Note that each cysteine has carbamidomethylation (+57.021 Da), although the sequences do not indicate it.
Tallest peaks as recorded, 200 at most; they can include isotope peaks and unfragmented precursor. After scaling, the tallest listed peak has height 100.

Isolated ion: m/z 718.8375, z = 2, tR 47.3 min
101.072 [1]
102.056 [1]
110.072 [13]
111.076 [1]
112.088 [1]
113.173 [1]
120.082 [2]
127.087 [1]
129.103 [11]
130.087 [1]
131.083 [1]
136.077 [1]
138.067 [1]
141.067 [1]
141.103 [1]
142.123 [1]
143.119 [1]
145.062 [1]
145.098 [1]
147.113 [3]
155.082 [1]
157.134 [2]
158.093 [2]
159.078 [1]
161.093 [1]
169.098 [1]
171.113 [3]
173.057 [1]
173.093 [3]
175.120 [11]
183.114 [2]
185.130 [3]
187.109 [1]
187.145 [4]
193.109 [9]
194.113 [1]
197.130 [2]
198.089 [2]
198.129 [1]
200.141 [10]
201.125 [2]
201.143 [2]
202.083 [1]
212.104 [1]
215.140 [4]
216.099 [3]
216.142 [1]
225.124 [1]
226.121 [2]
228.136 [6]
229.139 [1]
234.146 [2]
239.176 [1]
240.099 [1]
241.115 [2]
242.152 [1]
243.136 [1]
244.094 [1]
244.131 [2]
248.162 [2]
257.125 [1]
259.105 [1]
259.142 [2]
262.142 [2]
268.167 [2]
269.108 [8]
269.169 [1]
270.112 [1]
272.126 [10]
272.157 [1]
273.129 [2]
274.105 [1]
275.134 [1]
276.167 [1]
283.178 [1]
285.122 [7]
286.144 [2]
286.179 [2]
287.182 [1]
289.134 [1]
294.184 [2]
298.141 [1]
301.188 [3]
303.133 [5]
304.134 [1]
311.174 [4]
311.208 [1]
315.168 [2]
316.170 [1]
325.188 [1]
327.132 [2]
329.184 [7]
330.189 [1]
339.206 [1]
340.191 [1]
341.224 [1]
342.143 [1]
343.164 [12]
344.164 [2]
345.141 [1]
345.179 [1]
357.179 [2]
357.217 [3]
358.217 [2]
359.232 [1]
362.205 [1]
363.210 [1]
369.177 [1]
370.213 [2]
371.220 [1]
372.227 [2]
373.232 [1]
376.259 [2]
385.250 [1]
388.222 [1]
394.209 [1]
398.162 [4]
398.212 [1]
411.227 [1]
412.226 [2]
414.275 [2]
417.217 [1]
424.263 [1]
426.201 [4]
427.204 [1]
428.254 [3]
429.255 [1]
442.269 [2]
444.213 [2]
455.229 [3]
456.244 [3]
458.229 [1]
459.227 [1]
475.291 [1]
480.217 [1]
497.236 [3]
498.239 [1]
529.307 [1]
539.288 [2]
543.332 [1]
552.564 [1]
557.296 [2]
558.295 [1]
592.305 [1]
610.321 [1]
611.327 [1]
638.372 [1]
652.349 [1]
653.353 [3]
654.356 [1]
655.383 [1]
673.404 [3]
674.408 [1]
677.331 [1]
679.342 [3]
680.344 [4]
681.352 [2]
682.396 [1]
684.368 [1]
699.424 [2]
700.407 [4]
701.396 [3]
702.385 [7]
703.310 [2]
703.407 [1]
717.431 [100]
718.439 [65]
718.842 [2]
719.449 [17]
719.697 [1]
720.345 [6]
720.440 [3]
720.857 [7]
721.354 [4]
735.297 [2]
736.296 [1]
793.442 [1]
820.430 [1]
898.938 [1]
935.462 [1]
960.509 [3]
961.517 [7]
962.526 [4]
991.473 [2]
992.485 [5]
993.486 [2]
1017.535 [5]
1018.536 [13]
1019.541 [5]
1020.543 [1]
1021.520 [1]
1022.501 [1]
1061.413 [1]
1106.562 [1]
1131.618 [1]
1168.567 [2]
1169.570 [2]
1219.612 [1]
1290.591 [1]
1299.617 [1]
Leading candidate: HMFGFDPNDKTK
P(correct): 90%
Theoretical neutral mass: 1435.6554 Da | Precursor error: +3.5 ppm | Intensity explained: 11% | Backbone bonds with an ion: 6 of 11 | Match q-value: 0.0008 | Protein's organism: Candida albicans | Observed mass: 1435.660 Da
Peaks accounted for: Imm-H 110.072, y(1)-H2O 129.103, b(2) 269.108, y(6) 702.385, b(3)-H2O 398.162, y(1) 147.113, a(2) 241.115, y(10) 1168.567, y(10) 13C 1169.570, y(2) 248.162, b(6) 735.297, Imm-F 120.082, y(3) 376.259, precursor^2 718.842, y(1)-NH3 130.087, b(2) 13C 270.112, y(6)-H2O 684.368, y(11) 1299.617, b(6) 13C 736.296, Imm-H 13C 111.076, b(9) 1061.413, y(3)-NH3 359.232

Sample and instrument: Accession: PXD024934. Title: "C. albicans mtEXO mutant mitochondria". The biological material was derived from Candida albicans. Recorded for this sample: material: isolated mitochondria; extract: FASP trypsin digest. The digesting enzyme was trypsin. Instrument: LTQ Orbitrap Elite (fragmentation by HCD).